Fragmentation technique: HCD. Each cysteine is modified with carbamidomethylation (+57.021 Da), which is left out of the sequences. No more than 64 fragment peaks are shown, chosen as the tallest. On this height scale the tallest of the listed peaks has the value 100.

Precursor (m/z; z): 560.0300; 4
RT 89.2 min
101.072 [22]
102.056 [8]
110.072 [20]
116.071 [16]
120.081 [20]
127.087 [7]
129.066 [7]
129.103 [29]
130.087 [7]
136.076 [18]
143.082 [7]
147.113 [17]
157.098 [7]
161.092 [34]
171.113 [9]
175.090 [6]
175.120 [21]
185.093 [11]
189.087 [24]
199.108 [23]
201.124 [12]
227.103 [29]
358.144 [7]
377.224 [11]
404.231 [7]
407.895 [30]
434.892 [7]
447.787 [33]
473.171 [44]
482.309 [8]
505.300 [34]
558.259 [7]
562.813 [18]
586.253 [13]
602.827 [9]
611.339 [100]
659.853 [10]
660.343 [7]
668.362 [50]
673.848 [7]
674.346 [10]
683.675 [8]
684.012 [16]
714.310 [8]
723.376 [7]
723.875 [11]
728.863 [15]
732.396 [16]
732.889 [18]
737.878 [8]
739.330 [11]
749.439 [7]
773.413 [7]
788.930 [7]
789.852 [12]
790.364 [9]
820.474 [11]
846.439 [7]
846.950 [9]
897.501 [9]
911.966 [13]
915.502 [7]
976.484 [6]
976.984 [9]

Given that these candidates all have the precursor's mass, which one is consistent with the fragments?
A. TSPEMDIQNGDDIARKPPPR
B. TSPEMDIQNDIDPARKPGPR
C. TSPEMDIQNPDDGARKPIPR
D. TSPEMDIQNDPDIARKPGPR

TSPEMDIQNPDDGARKPIPR, listed as C. Matched b and y ion counts: 11 for A, 11 for B, 15 for C and 13 for D.

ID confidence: 99%
Peak identities: 101.072 immonium Q; 102.056 immonium E; 129.066 int GA; 157.098 int SP-CO; 161.092 a2+; 175.120 y1+; 185.093 int SP; 189.087 b2+; 199.108 int PE-CO; 227.103 int PE; 358.144 int PEM; 407.895 y11+++; 447.787 y8++; 473.171 int PEMD; 482.309 y4+; 505.300 y9++; 562.813 y10++; 586.253 int PEMDI; 602.827 y11-NH3++; 611.339 y11++; 659.853 y12-NH3++; 668.362 y12++; 683.675 y18+++; 684.012 y18+++ 13C; 714.310 int PEMDIQ; 723.376 y13-H2O++; 723.875 y13-NH3++; 732.396 y13++; 788.930 y14++; 846.439 y15++; 911.966 y16++; 976.484 y17++; 976.984 y17++ 13C